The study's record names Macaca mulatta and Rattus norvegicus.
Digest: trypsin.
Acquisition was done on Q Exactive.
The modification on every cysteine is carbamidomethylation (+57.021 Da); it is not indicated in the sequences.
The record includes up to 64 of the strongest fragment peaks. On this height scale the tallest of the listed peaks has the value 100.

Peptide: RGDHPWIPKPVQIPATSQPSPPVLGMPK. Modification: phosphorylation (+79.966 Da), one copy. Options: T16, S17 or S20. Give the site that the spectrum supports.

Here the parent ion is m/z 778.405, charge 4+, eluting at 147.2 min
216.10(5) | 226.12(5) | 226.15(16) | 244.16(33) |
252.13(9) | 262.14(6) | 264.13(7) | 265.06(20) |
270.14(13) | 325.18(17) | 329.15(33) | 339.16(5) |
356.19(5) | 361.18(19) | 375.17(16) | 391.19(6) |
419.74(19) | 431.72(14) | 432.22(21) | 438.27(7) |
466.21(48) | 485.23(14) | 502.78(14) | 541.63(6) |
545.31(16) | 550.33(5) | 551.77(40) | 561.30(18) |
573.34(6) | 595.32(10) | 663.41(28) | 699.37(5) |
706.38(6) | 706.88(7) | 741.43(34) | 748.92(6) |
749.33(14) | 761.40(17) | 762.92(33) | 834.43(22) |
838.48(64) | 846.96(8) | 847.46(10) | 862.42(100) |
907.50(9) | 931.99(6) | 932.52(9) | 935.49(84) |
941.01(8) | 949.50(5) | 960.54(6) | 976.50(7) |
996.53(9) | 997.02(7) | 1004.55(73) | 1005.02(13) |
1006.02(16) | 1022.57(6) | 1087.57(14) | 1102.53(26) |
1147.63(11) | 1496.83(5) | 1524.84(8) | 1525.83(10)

S20 is the modified position, so the peptide reads RGDHPWIPKPVQIPATSQPS(+79.97)PPVLGMPK. A modification at S20 accounts for y(10)^2+ at 551.77, b(17)^2+ at 941.01 and y(10) at 1102.53, whereas one at S17 does not. Placement on S20 fits y(10)^2+ at 551.77, b(17)^2+ at 941.01 and y(10) at 1102.53; placement on T16 does not.

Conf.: 99%
Peak labels:
244.16	y(2)
432.22	y(4)
545.31	y(5)
741.43	y(7)
838.48	y(8)
419.74	y(8)^2+
1102.53	y(10)
551.77	y(10)^2+
329.15	b(3)
466.21	b(4)
375.17	b(6)^2+
862.42	b(7)
431.72	b(7)^2+
1087.57	b(9)
706.38	b(12)^2+
1524.84	b(13)
762.92	b(13)^2+
846.96	b(15)^2+
941.01	b(17)^2+
226.15	y(2)-H2O
907.50	y(9)-H3PO4
1004.55	y(10)-H3PO4
502.78	y(10)-H3PO4^2+
931.99	b(17)-H2O^2+
834.43	a(7)
1496.83	a(13)
216.10	int(SQ)
226.12	int(QP)
252.13	int(PAT-H2O)
265.06	int(PS(+79.97))
270.14	int(PAT)
325.18	int(PVQ)
438.27	int(PVQI)
485.23	int(PATSQ)
550.33	int(PKPVQ)
595.32	int(PPVLGM)
663.41	int(PKPVQI)
706.88	b(12)^2+ M+1
847.46	b(15)^2+ M+1